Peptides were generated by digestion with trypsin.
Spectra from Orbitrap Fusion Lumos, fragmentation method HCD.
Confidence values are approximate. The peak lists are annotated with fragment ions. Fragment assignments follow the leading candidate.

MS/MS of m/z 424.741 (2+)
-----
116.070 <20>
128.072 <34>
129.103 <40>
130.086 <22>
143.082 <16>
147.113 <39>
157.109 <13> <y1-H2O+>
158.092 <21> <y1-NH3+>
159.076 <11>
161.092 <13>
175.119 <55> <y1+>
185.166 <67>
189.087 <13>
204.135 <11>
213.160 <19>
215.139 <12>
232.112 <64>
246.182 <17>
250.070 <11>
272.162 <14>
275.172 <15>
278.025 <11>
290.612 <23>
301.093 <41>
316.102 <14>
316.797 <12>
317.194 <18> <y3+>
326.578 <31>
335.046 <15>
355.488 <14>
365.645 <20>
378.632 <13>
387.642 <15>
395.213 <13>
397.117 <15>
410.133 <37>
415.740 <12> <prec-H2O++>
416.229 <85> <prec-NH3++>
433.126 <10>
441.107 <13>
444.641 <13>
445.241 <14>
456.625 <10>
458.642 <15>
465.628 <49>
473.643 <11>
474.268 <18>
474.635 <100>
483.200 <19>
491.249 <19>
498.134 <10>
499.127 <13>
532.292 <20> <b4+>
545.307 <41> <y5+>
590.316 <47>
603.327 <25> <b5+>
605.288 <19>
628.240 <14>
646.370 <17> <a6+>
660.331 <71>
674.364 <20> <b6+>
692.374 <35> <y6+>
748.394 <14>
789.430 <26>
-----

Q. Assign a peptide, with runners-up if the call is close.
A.
  RFVEAAR - almost certain

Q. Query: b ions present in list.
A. b4, b5 and b6.

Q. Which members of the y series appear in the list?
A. y1, y3, y5 and y6.

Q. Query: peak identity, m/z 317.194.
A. The ion y3+ accounts for m/z 317.194: the last 3 residues (AAR), charge 1+.

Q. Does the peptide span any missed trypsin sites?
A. 1 altogether: after R1.